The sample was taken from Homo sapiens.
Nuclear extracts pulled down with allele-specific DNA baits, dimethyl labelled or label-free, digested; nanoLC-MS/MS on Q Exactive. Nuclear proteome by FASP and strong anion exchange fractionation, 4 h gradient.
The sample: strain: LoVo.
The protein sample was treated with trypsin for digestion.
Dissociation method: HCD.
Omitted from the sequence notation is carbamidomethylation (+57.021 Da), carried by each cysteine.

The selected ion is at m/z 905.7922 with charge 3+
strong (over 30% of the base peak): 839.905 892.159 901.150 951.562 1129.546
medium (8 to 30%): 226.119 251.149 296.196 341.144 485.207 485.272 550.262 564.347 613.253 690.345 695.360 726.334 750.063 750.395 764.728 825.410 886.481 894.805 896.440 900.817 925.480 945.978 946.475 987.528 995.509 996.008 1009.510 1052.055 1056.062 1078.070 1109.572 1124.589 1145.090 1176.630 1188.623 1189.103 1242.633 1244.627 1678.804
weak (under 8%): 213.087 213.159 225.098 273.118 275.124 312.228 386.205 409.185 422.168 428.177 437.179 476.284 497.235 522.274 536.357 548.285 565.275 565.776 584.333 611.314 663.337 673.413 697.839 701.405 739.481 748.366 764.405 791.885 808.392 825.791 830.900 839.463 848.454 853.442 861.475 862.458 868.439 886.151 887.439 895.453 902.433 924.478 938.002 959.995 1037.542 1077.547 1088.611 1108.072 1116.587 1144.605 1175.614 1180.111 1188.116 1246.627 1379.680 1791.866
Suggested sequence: DPQSGQLVVIPSDHLPHFAELMER (99%)
Mods: none | Chemical formula: C120H187N33O37S | Precursor error: +2.3 ppm | Protein's organism: Homo sapiens | Observed mass: 2714.355 Da | Order not shown by the fragments: D1-P2, P11-D13, P16-F18, A19-E20, L21-R24
Fragment annotation:
m/z 213.087: b2
m/z 273.118: internal-QSG
m/z 312.228: internal-LVV
m/z 341.144: b3
m/z 386.205: internal-SGQL
m/z 428.177: b4
m/z 437.179: internal-PSDH
m/z 485.207: b5
m/z 548.285: y4
m/z 550.262: internal-PSDHL
m/z 565.275: y9^2+
m/z 565.776: y9^2+ iso1
m/z 611.314: internal-PQSGQL
m/z 613.253: b6
m/z 690.345: y11^2+
m/z 726.334: b7
m/z 748.366: y6
m/z 808.392: b8-NH3
m/z 825.410: b8
m/z 830.900: y14-H2O^2+
m/z 839.905: y14^2+
m/z 887.439: y15-H2O^2+
m/z 896.440: y15^2+
m/z 924.478: b9
m/z 945.978: y16^2+
m/z 946.475: y16^2+ iso1
m/z 995.509: y17^2+
m/z 996.008: y17^2+ iso1
m/z 1037.542: b10
m/z 1052.055: y18^2+
m/z 1116.587: b11-H2O
m/z 1129.546: y9
m/z 1144.605: y20^2+
m/z 1188.116: y21^2+
m/z 1242.633: y10
m/z 1379.680: y11
m/z 1678.804: y14
m/z 1791.866: y15